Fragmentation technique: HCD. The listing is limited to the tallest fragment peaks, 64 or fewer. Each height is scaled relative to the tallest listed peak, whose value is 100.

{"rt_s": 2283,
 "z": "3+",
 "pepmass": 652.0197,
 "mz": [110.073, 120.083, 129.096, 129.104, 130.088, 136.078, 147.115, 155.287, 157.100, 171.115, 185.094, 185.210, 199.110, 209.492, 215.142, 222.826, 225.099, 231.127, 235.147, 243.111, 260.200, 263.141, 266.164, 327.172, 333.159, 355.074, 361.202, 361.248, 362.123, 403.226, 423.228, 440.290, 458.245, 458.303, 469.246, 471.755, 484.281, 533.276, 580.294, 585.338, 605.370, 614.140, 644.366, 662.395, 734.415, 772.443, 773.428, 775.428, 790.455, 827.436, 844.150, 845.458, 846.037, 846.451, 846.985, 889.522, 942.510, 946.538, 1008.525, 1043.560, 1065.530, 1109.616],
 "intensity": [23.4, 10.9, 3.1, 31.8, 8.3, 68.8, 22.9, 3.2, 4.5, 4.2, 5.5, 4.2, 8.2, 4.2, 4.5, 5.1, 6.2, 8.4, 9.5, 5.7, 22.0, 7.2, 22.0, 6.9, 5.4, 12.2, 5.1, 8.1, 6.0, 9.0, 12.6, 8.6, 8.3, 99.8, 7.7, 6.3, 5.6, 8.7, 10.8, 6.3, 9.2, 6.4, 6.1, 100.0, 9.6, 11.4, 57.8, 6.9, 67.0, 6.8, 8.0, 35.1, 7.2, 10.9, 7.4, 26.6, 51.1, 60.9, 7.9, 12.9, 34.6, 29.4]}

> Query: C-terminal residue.
Lysine, K.

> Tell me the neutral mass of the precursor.
A neutral mass of 1953.037 Da follows from (m/z − 1.00728) × 3.

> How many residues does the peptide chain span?
Number of residues: 18.

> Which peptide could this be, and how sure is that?
#1 KHHSLGGQYGVQGFPTIK, confident, 99%

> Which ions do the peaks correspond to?
imm. H: 110.073
imm. F: 120.083
y1-H2O: 129.104
y1-NH3: 130.088
imm. Y: 136.078
y1: 147.115
internal-GV: 157.100
internal-LG: 171.115
internal-PT: 199.110
internal-TI: 215.142
internal-HS: 225.099
internal-GGQ: 243.111
y2: 260.200
b2: 266.164
internal-QGF: 333.159
y3: 361.248
b3: 403.226
b8(2+): 423.228
y4-H2O: 440.290
y4: 458.303
b10(2+): 533.276
b5-H2O: 585.338
y5: 605.370
y6: 662.395
y7-H2O: 772.443
y7-NH3: 773.428
y7: 790.455
b8-H2O: 827.436
b8: 845.458
y8: 889.522
y9: 946.538
b9: 1008.525
b10: 1065.530
y10: 1109.616